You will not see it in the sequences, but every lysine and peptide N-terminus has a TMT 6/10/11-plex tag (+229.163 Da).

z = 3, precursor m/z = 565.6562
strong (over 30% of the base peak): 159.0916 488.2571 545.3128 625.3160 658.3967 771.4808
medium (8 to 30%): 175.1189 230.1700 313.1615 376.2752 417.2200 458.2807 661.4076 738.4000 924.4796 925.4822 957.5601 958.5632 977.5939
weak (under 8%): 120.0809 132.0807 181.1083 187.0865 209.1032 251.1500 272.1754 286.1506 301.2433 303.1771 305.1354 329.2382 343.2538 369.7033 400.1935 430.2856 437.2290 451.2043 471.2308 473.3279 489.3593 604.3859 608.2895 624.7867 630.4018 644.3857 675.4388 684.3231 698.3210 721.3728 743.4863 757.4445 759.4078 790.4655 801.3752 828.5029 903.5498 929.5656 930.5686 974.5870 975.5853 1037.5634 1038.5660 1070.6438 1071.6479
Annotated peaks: 159.0916 -> W immonium, 175.1189 -> y1, 181.1083 -> internal-HA-CO, 209.1032 -> internal-HA, 230.1700 -> whole tag, 251.1500 -> internal-LH, 286.1506 -> y2-NH3, 301.2433 -> a1, 303.1771 -> y2, 313.1615 -> y5++, 329.2382 -> b1, 369.7033 -> y6++, 400.1935 -> y3-NH3, 417.2200 -> y3, 430.2856 -> b2, 437.2290 -> internal-WLH, 451.2043 -> internal-HANQ, 471.2308 -> y4-NH3, 488.2571 -> y4, 545.3128 -> b3, 608.2895 -> y5-NH3, 625.3160 -> y5, 630.4018 -> a4, 658.3967 -> b4, 721.3728 -> y6-NH3, 738.4000 -> y6, 743.4863 -> a5, 771.4808 -> b5, 924.4796 -> y7, 925.4822 -> y7 iso1, 929.5656 -> a6, 930.5686 -> a6 iso1, 957.5601 -> b6, 958.5632 -> b6 iso1, 1037.5634 -> y8, 1038.5660 -> y8 iso1, 1070.6438 -> b7, 1071.6479 -> b7 iso1
Likeliest peptide: VTDILWLHANQR
Probability correct: 0.99
Molecular formula: C74[13C]4H124N21[15N]O20
Calculated mass: 1693.9467 Da
Precursor mass error: +0.1 ppm
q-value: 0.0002
Protein match: Holocarboxylase synthetase, isoform C (Hcs, A0A0B4LGM5)
Residues: 65-76
Organism: Drosophila melanogaster

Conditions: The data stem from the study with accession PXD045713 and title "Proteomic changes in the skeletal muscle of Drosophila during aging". Sample origin: Drosophila melanogaster. Protein cleavage by trypsin. Instrument and fragmentation method: Orbitrap Fusion, HCD.